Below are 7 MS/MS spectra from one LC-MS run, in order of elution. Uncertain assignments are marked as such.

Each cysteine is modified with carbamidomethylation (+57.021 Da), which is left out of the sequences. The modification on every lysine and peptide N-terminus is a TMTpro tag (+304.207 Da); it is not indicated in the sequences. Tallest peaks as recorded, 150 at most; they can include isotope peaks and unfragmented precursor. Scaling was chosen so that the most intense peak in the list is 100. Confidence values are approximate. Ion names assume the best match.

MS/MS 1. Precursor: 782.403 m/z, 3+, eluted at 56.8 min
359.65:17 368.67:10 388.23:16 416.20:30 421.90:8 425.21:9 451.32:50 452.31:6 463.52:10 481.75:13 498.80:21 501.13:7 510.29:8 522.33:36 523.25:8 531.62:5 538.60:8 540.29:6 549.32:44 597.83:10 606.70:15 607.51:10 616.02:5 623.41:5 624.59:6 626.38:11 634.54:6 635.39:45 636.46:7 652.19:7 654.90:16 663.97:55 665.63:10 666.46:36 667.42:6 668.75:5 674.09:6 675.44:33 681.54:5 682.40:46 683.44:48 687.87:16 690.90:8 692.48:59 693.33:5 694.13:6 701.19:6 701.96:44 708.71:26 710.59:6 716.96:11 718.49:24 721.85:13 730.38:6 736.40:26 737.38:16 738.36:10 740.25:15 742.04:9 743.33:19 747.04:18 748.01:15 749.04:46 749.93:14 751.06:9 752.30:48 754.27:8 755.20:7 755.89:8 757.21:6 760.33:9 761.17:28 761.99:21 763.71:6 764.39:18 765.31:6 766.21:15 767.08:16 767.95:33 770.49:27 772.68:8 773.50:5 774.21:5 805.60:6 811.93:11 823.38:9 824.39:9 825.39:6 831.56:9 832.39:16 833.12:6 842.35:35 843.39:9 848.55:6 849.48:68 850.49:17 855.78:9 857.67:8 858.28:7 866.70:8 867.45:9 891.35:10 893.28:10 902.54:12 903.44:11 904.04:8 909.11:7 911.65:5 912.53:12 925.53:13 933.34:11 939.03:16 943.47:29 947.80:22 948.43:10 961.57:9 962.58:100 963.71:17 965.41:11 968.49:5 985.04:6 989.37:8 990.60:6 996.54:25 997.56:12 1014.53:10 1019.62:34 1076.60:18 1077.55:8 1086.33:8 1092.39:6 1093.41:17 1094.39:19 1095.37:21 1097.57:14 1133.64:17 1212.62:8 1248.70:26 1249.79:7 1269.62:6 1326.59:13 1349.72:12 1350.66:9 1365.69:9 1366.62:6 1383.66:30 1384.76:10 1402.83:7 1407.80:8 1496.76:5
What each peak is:
mz,ion
451.32,y1 +K
682.40,y3 +CA
842.35,y4 +C
943.47,y5 +T
1014.53,y6 +A
1097.57,y7 +T[Dehydrated]
549.32,y7^2+
1212.62,y8 +D
606.70,y8^2+
1269.62,y9 +G
1326.59,y10 +G
663.97,y10^2+
1383.66,y11 +G
692.48,y11^2+
1496.76,y12 +I
749.04,y12^2+
805.60,y13^2+ +I
736.40,b4
849.48,b5 +I
962.58,b6 +I
1019.62,b7 +G
1076.60,b8 +G
1133.64,b9 +G
1248.70,b10 +D
666.46,b11^2+ +T[Dehydrated]
1402.83,b12 +A
701.96,b12^2+
752.30,b13^2+ +T
832.39,b14^2+ +C
824.39,y4-H2O
996.54,y6-H2O
522.33,y2 or b2
635.39,b3 or y9^2+
912.53,y15^2+ or b15^2+
452.31,y1 M+1
737.38,b4 M+1
843.39,y4 M+1
850.49,b5 M+1
963.71,b6 M+1
997.56,y6-H2O M+1
1077.55,b8 M+1
1249.79,b10 M+1
Interpretation: GCITIIGGGDT[Dehydrated]ATCCAK
Estimated confidence: 0.80
Alternative assignments: GCITIIGGGDTAT[Dehydrated]CCAK 0.05
Neutral mass: 2344.187 Da

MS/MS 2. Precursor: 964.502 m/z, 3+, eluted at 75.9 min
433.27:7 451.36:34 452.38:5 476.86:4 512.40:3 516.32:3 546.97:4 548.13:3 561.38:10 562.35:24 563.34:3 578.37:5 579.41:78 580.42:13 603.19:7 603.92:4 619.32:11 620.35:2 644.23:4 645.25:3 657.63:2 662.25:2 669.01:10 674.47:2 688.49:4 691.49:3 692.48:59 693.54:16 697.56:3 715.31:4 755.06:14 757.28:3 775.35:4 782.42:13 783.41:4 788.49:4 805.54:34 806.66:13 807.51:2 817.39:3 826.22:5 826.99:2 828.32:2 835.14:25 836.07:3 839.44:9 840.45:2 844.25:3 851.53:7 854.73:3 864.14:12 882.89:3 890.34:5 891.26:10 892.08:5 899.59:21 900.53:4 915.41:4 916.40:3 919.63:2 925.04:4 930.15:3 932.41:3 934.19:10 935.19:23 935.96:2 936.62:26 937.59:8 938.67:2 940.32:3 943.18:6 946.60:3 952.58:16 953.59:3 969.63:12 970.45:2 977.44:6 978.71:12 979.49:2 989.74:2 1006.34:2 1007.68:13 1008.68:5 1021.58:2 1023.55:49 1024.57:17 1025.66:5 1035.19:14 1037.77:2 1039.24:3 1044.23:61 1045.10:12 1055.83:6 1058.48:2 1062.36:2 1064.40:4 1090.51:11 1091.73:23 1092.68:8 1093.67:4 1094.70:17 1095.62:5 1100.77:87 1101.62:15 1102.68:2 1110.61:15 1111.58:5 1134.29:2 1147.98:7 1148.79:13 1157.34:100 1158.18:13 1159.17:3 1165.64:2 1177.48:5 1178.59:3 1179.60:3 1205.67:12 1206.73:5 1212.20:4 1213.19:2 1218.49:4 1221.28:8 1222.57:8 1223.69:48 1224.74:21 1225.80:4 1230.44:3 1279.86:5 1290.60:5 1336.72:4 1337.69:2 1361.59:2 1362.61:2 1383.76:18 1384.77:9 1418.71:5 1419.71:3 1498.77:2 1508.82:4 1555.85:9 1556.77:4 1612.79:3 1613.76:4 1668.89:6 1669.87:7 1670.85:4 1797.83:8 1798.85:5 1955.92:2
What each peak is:
mz,ion
451.36,y1 +K
579.41,y2 +Q
692.48,y3 +I
805.54,y4 +L
936.62,y5 +M
1007.68,y6 +A
1094.70,y7 +S
1165.64,y8 +A
1279.86,y10 +GG
1336.72,y11 +G
669.01,y11^2+
697.56,y12^2+ +G
1508.82,y13 +N[Deamidated]
755.06,y13^2+
1668.89,y14 +C
835.14,y14^2+
935.19,y16^2+ +SI
433.27,b1 +Q
619.32,b3 +GE
782.42,b4 +Y
839.44,b5 +G
952.58,b6 +L
1023.55,b7 +A
1110.61,b8 +S
1223.69,b9 +I
1383.76,b10 +C
1498.77,b11 +N[Deamidated]
1555.85,b12 +G
1612.79,b13 +G
1669.87,b14 +G
864.14,b15^2+ +G
1797.83,b16 +A
899.59,b16^2+
1955.92,b18 +SA
978.71,b18^2+
1044.23,b19^2+ +M
1100.77,b20^2+ +L
1157.34,b21^2+ +I
561.38,y2-H2O
562.35,y2-NH3
674.47,y3-H2O
919.63,y5-NH3
934.19,b17-H2O^2+
969.63,b18-H2O^2+
1035.19,b19-H2O^2+
1091.73,b20-H2O^2+
1205.67,b9-H2O or y9-NH3
1221.28,b22^2+ or y22-H2O^2+
452.38,y1 M+1
563.34,y2-NH3 M+1
580.42,y2 M+1
620.35,b3 M+1
693.54,y3 M+1
783.41,b4 M+1
806.66,y4 M+1
840.45,b5 M+1
937.59,y5 M+1
953.59,b6 M+1
1008.68,y6 M+1
1024.57,b7 M+1
1095.62,y7 M+1
1111.58,b8 M+1
1224.74,b9 M+1
1337.69,y11 M+1
1384.77,b10 M+1
1556.77,b12 M+1
1613.76,b13 M+1
1670.85,b14 M+1
1798.85,b16 M+1
Interpretation: QGEYGLASICN[Deamidated]GGGGASAMLIQK
Estimated confidence: 0.95
Theoretical neutral mass: 2890.4814 Da
Neutral mass: 2890.484 Da
Order not shown by the fragments: G2-E3

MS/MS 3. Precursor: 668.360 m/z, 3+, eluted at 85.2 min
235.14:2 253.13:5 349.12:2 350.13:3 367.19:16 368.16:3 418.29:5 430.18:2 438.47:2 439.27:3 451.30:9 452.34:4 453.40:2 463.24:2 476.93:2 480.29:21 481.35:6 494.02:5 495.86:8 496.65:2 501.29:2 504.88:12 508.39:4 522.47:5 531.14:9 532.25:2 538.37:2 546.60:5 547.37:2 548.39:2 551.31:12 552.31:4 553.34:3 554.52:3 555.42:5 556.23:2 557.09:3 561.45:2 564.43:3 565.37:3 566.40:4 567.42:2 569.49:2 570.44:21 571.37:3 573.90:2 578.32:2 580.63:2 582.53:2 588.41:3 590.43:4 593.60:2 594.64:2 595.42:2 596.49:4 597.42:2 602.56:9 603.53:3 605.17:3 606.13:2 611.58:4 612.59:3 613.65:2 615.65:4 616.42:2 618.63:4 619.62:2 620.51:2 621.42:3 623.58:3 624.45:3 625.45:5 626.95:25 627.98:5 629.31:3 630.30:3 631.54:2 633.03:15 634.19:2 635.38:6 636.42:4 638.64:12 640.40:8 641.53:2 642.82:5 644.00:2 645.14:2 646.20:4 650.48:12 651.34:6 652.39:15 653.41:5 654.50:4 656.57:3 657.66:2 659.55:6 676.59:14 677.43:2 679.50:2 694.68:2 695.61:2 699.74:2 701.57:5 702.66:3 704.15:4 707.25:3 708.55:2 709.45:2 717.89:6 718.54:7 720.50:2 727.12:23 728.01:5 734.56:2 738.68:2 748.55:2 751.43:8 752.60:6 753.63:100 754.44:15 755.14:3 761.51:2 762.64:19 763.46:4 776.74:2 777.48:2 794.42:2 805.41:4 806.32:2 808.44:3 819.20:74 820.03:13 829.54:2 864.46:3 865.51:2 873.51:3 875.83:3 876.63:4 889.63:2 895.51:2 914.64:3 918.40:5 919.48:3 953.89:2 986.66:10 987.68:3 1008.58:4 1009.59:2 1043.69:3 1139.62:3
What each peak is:
mz,ion
253.13,y2 +PH
367.19,y3 +N
480.29,y4 +L
551.31,y5 +A
652.39,y6 +T
751.43,y7 +V
864.46,y8 +L
418.29,b1 +L
565.37,b2 +M[Oxidation]
808.44,b4 +NE
1008.58,b6 +SL
504.88,b6^2+
1139.62,b7 +M
570.44,b7^2+
626.95,b8^2+ +L
676.59,b9^2+ +V
727.12,b10^2+ +T
762.64,b11^2+ +A
819.20,b12^2+ +L
753.63,b11-H2O^2+
368.16,y3 M+1
481.35,y4 M+1
552.31,y5 M+1
653.41,y6 M+1
865.51,y8 M+1
1009.59,b6 M+1
Interpretation: LM[Oxidation]NESLMLVTALNPH
Estimated confidence: 0.90
Theoretical neutral mass: 2002.0552 Da
Neutral mass: 2002.058 Da
Order not shown by the fragments: N3-E4, S5-L6, P14-H15

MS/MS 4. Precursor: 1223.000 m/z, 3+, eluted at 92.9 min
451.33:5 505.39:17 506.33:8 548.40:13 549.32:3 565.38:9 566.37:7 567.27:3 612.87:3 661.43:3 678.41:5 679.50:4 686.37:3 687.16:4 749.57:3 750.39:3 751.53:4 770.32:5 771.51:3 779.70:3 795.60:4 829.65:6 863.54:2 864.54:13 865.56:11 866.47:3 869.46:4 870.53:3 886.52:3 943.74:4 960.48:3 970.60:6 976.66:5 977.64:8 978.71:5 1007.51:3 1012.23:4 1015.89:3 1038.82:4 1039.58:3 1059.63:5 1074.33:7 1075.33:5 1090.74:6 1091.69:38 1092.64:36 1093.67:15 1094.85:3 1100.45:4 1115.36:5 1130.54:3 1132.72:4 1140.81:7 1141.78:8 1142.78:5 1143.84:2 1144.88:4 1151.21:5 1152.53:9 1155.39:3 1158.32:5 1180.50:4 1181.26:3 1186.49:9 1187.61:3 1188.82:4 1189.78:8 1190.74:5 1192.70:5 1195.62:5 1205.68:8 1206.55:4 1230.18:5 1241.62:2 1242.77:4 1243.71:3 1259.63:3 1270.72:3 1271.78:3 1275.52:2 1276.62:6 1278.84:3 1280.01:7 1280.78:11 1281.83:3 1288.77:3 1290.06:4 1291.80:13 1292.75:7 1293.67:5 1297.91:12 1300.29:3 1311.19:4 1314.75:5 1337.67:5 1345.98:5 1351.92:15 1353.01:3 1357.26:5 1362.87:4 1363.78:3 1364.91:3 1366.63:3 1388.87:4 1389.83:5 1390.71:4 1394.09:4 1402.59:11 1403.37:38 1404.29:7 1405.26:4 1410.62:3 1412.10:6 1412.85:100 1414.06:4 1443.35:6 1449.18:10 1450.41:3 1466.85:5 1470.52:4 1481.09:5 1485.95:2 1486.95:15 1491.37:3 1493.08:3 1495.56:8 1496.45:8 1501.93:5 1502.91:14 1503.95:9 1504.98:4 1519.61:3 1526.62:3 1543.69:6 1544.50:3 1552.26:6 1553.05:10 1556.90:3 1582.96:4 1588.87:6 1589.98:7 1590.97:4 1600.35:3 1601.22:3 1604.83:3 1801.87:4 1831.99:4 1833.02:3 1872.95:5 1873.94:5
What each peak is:
mz,ion
451.33,y1 +K
565.38,y2 +N
678.41,y3 +I
749.57,y4 +A
864.54,y5 +N[Deamidated]
977.64,y6 +L
1091.69,y7 +N
1291.80,y9 +SI
1362.87,y10 +A
1449.18,y25^2+
505.39,b2 +TV
970.60,b7
1140.81,b9 +GI
1388.87,b11 +TF
1501.93,b12 +L
1588.87,b13 +S
1402.59,b25^2+
1495.56,b27^2+ +N[Deamidated]A
548.40,y2-NH3
506.33,b2 M+1
549.32,y2-NH3 M+1
978.71,y6 M+1
1292.75,y9 M+1
1363.78,y10 M+1
1589.98,b13 M+1
Interpretation: TVPPAVTGITFLSGGQSEEEASINLN[Deamidated]AINK
Estimated confidence: 0.80
Alternative assignments: TVPPAVTGITFLSGGQSEEEASINLNAIN[Deamidated]K 0.10
Neutral mass: 3665.978 Da

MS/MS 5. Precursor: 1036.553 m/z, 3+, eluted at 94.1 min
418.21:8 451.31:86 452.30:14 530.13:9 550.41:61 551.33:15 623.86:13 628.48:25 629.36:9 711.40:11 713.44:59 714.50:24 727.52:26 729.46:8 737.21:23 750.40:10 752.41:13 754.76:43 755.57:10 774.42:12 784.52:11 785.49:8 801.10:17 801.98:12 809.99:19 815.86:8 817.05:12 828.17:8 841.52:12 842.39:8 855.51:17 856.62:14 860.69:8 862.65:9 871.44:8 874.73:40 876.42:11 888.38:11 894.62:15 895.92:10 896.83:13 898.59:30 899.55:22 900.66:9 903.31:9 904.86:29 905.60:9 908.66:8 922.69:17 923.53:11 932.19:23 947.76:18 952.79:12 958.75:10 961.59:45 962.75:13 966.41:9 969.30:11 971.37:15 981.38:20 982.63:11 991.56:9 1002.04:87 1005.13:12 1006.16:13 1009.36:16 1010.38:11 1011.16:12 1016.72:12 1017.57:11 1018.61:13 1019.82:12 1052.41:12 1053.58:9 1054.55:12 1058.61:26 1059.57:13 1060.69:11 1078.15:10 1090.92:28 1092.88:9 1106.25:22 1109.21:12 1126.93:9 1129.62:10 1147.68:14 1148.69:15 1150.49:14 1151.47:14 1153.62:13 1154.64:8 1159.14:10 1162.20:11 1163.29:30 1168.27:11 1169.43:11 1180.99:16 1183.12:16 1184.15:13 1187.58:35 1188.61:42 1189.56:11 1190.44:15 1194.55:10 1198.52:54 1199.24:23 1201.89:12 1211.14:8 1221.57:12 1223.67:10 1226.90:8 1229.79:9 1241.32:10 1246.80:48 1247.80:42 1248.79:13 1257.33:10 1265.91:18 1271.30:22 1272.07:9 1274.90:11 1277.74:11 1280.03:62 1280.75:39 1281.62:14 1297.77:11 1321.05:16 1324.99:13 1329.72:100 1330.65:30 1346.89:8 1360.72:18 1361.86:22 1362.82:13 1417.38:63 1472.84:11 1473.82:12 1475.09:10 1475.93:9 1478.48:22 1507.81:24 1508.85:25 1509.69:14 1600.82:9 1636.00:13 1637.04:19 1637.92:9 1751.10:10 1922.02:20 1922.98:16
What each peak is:
mz,ion
451.31,y1 +K
550.41,y2 +V
713.44,y3 +Y
784.52,y4 +A
841.52,y5 +G
898.59,y6 +G
1058.61,y7 +C
1187.58,y8 +E
628.48,b3 +PLI
727.52,b4 +V
855.51,b5 +Q
1018.61,b6 +Y
1147.68,b7 +E
1246.80,b8 +V
1360.72,b9 +N
1507.81,b10 +F
1636.00,b11 +Q
1162.20,b18^2+
1188.61,b19-H2O^2+
452.30,y1 M+1
551.33,y2 M+1
629.36,b3 M+1
714.50,y3 M+1
842.39,y5 M+1
899.55,y6 M+1
1059.57,y7 M+1
1247.80,b8 M+1
1508.85,b10 M+1
Interpretation: PLIVQYEVNFQNGIECGGAYVK via the M+1 peak
Estimated confidence: 0.90
Theoretical neutral mass: 3105.6454 Da
Neutral mass: 3106.637 Da (M+1 peak)
Order not shown by the fragments: P1-I3, N12-I14

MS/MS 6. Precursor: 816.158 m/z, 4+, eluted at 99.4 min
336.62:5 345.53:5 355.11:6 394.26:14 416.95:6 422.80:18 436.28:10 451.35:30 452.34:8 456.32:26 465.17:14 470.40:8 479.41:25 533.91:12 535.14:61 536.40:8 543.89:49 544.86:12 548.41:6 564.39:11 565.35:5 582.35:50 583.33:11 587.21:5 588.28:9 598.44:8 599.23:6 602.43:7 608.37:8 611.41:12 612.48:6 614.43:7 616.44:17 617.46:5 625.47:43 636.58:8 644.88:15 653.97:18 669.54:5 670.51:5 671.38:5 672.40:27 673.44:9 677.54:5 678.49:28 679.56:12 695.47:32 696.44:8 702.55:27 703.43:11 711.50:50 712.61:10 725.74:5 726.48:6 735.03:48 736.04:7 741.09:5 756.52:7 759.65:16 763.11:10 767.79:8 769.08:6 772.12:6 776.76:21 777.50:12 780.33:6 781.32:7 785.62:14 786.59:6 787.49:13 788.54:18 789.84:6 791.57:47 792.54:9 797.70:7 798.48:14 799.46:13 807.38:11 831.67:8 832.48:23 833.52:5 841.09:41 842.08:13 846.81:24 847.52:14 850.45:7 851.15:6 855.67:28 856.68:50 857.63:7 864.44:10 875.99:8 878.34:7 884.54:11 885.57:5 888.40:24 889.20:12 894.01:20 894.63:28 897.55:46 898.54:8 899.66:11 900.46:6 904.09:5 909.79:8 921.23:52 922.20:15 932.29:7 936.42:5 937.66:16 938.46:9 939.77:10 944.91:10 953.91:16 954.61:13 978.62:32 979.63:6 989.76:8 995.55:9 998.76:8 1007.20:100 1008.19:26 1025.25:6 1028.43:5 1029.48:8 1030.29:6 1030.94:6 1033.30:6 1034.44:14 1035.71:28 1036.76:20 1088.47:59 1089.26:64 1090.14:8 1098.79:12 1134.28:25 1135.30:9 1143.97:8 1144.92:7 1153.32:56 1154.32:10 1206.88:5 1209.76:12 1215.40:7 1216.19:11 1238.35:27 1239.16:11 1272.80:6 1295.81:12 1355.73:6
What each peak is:
mz,ion
451.35,y1 +K
582.35,y2 +M
695.47,y3 +L
832.48,y4 +H
995.55,y5 +Y
1355.73,y8 +CEA
735.03,y9^2+ +I
791.57,y10^2+ +L
855.67,y11^2+ +Q
921.23,y12^2+ +M
978.62,y13^2+ +D
1007.20,y14^2+ +G
1088.47,y15^2+ +Y
1153.32,y16^2+ +E
1209.76,y17^2+ +I
1238.35,y18^2+ +G
1295.81,y19^2+ +N[Deamidated]
436.28,b1 +M
672.40,b3 +VH
787.49,b4 +N[Deamidated]
394.26,b4^2+
422.80,b5^2+ +G
479.41,b6^2+ +I
543.89,b7^2+ +E
625.47,b8^2+ +Y
653.97,b9^2+ +G
711.50,b10^2+ +D
841.09,b12^2+ +MQ
897.55,b13^2+ +L
953.91,b14^2+ +I
1098.79,b16^2+ +CE
1134.28,b17^2+ +A
856.68,b19^3+ +YH
564.39,y2-H2O
678.49,y8^2+ or y3-NH3
452.34,y1 M+1
583.33,y2 M+1
673.44,b3 M+1
696.44,y3 M+1
833.52,y4 M+1
Interpretation: MVHN[Deamidated]GIEYGDMQLICEAYHLMK
Estimated confidence: 0.95
Theoretical neutral mass: 3260.5988 Da
Neutral mass: 3260.603 Da
Order not shown by the fragments: V2-H3, C15-E16

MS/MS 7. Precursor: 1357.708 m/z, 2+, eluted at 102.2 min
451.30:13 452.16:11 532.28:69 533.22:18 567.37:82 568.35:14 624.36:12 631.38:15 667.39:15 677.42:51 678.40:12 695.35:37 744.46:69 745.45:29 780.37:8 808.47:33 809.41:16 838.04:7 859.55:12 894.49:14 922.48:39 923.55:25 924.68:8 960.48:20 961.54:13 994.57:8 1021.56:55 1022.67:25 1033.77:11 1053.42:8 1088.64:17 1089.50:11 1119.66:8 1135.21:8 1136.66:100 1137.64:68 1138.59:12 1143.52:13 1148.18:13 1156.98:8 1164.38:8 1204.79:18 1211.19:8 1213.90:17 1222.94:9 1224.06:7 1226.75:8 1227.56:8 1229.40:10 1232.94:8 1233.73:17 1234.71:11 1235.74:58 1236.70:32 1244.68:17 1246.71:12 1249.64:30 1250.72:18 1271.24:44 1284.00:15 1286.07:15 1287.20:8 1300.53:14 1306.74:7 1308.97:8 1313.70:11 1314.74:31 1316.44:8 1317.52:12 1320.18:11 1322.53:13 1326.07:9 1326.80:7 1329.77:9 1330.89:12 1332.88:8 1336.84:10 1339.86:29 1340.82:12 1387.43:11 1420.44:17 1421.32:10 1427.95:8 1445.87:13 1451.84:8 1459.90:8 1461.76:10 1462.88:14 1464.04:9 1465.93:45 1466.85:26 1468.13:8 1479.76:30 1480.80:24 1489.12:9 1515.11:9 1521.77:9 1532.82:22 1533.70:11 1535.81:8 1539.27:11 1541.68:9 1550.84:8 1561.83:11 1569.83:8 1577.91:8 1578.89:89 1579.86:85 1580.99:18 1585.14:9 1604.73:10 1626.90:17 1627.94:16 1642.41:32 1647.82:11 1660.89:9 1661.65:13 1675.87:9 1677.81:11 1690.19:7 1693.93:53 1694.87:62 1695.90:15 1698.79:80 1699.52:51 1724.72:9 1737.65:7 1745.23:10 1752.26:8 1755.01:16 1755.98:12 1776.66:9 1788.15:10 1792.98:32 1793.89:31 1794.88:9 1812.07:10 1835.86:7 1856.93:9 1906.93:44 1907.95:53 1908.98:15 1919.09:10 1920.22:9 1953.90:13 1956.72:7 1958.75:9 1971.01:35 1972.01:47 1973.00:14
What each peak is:
mz,ion
532.28,y4
631.38,y5 +V
744.46,y6 +L
859.55,y7 +N[Deamidated]
960.48,y8 +T
1088.64,y9 +Q
1235.74,y10 +F
1465.93,y12 +TE
1578.89,y13 +L
1693.93,y14 +D
1792.98,y15 +V
1906.93,y16 +N
567.37,b2 +FD
624.36,b3 +G
695.35,b4 +A
808.47,b5 +L
922.48,b6 +N
1021.56,b7 +V
1136.66,b8 +D
1249.64,b9 +L
1479.76,b11 +TE
1626.90,b12 +F
1755.01,b13 +Q
1971.01,b15 +TN[Deamidated]
1561.83,y13-NH3
1675.87,y14-H2O
677.42,b4-H2O
1119.66,b8-NH3
1332.88,b10-H2O
1461.76,b11-H2O
667.39,a4
894.49,a6
1451.84,a11
533.22,y4 M+1
568.35,b2 M+1
678.40,b4-H2O M+1
745.45,y6 M+1
809.41,b5 M+1
923.55,b6 M+1
961.54,y8 M+1
1022.67,b7 M+1
1089.50,y9 M+1
1137.64,b8 M+1
1236.70,y10 M+1
1250.72,b9 M+1
1466.85,y12 M+1
1480.80,b11 M+1
1579.86,y13 M+1
1627.94,b12 M+1
1694.87,y14 M+1
1755.98,b13 M+1
1793.89,y15 M+1
1907.95,y16 M+1
1972.01,b15 M+1
Interpretation: FDGALNVDLTEFQTN[Deamidated]LVPYPR
Estimated confidence: 0.99
Theoretical neutral mass: 2713.3924 Da
Neutral mass: 2713.401 Da
Order not shown by the fragments: F1-D2, T10-E11, P18-R21

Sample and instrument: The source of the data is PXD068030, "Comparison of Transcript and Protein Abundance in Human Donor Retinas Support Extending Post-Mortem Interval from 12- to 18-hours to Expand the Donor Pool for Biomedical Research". Sample source (organism): Homo sapiens. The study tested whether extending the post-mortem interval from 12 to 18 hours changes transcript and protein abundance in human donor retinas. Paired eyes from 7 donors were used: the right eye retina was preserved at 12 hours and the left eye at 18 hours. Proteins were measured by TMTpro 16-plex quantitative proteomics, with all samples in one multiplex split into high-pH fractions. Recorded for this sample: material: retina (macular punch inferior to fovea); mixed in multiplex: post-mortem interval 12 h and 18 h, 7 donors; fraction: high pH fraction 29% acetonitrile. The proteins had been digested by trypsin. Instrument and fragmentation method: Orbitrap Eclipse, CID. Fragments were measured at unit resolution, so match them within 0.5 m/z.